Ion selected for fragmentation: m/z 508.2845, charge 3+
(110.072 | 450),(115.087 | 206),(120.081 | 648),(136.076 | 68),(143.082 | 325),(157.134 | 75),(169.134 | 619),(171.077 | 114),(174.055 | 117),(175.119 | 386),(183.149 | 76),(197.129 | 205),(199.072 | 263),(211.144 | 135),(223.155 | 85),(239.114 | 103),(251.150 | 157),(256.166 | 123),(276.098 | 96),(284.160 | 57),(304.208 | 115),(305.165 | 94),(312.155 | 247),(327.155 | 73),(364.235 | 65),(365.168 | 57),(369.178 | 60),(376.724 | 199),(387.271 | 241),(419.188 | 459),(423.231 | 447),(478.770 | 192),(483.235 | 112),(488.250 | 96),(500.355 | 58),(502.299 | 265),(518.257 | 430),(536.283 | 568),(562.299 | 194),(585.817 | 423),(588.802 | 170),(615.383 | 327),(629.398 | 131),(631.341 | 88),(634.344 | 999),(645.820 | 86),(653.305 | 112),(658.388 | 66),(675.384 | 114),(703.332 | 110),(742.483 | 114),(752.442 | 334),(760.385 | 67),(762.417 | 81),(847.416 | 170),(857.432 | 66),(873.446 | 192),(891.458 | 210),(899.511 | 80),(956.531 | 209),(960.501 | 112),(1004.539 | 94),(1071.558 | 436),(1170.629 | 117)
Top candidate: AALPVDGFHIDLVR - firm, 99%
PTMs: none
Molecular formula: C70H111N19O19
Calculated monoisotopic mass: 1521.8304 Da
Precursor error: +0.9 ppm
Source protein: 5-methyltetrahydropteroyltriglutamate--homocysteine methyltransferase (metE, Q0K0V6)
Protein positions: 251-264
Observed mass: 1521.832 Da
Termini: one end was not made by the enzyme
Order not shown by the fragments: L12-V13
Assignments:
(110.072 | 450) [immonium H],(115.087 | 206) [a2],(120.081 | 648) [immonium F],(136.076 | 68) [n/a],(143.082 | 325) [b2],(157.134 | 75) [n/a],(169.134 | 619) [PV-CO internal],(171.077 | 114) [n/a],(174.055 | 117) [n/a],(175.119 | 386) [y1],(183.149 | 76) [LP-CO internal],(197.129 | 205) [PV internal],(199.072 | 263) [n/a],(211.144 | 135) [LP internal],(223.155 | 85) [HI-CO internal],(239.114 | 103) [n/a],(251.150 | 157) [HI internal],(256.166 | 123) [b3],(276.098 | 96) [n/a],(284.160 | 57) [n/a],(304.208 | 115) [n/a],(305.165 | 94) [n/a],(312.155 | 247) [PVD internal],(327.155 | 73) [n/a],(364.235 | 65) [n/a],(365.168 | 57) [n/a],(369.178 | 60) [PVDG internal],(376.724 | 199) [y6++],(387.271 | 241) [y3],(419.188 | 459) [n/a],(423.231 | 447) [y11+++],(478.770 | 192) [y8++],(483.235 | 112) [n/a],(488.250 | 96) [n/a],(500.355 | 58) [n/a],(502.299 | 265) [y4],(518.257 | 430) [n/a],(536.283 | 568) [y9++],(562.299 | 194) [n/a],(585.817 | 423) [y10++],(588.802 | 170) [n/a],(615.383 | 327) [y5],(629.398 | 131) [n/a],(631.341 | 88) [n/a],(634.344 | 999) [y11++],(645.820 | 86) [n/a],(653.305 | 112) [PVDGFH internal],(658.388 | 66) [n/a],(675.384 | 114) [n/a],(703.332 | 110) [n/a],(742.483 | 114) [n/a],(752.442 | 334) [y6],(760.385 | 67) [n/a],(762.417 | 81) [n/a],(847.416 | 170) [n/a],(857.432 | 66) [n/a],(873.446 | 192) [n/a],(891.458 | 210) [n/a],(899.511 | 80) [y7],(956.531 | 209) [y8],(960.501 | 112) [n/a],(1004.539 | 94) [n/a],(1071.558 | 436) [y9],(1170.629 | 117) [y10]

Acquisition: Source species: Cupriavidus necator H16. Enzyme: trypsin. Instrument used: Q Exactive HF. Fragmentation used: HCD.